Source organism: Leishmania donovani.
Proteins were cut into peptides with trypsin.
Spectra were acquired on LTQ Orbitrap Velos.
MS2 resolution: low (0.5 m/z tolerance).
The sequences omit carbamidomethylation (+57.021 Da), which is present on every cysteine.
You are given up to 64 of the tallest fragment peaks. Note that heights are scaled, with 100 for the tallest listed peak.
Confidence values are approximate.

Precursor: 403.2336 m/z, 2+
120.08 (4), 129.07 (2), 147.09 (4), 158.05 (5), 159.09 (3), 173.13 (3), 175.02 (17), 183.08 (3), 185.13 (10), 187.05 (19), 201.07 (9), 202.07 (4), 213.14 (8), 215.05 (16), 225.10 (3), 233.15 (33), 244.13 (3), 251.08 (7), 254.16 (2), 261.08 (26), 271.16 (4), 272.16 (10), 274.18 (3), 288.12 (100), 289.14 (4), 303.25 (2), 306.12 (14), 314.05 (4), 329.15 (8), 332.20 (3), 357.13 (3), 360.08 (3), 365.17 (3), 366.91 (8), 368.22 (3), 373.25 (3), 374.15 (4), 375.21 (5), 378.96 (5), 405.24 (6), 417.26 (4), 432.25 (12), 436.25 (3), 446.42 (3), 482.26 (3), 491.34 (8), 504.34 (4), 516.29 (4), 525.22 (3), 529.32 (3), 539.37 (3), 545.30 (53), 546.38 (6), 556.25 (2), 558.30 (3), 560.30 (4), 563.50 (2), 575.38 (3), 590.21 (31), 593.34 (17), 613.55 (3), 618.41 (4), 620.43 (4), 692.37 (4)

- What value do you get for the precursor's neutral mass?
  804.453 Da, found by subtracting 1.00728 from the m/z and multiplying the difference by 2.

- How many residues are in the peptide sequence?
  Its length is 7 residues.

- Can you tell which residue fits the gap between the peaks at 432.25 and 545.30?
  Here the gap is 113.05, a match for leucine or isoleucine (L/I) with its residue mass of 113.08.

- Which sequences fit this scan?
  1) IFLGNNK (prob. 0.99)

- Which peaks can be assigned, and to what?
  120.08	immonium F
129.07	y1-H2O
147.09	y1
233.15	a2
261.08	y2 or b2
374.15	b3
375.21	y3
432.25	y4
545.30	y5
546.38	y5 iso1
692.37	y6